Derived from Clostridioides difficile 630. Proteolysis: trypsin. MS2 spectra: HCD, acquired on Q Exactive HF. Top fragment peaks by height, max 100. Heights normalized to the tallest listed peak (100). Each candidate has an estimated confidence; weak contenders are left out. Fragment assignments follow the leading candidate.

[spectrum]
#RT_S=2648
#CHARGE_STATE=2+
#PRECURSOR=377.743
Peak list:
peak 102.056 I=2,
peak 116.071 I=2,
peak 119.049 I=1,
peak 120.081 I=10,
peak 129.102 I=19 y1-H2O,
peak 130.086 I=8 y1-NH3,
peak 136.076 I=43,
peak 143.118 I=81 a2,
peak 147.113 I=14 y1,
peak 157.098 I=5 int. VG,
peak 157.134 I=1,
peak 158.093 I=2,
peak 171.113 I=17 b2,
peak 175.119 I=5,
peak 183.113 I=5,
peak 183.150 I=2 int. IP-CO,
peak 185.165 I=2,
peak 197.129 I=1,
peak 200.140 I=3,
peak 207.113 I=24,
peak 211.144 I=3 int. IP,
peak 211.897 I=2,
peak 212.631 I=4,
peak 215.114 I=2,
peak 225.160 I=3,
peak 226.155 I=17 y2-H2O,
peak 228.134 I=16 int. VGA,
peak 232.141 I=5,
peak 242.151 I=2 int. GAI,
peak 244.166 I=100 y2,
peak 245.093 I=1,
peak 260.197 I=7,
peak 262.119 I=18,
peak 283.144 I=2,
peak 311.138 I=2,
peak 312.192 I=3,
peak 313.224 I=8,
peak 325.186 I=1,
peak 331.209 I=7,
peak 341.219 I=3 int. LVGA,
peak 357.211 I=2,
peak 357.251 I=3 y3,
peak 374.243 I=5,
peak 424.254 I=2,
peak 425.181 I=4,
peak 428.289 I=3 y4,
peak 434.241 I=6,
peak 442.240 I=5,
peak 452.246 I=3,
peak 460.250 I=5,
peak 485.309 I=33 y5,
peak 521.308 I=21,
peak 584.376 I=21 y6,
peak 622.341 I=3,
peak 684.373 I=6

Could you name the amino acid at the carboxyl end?
Lysine (K).

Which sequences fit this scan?
  GLVGAIPK (99%)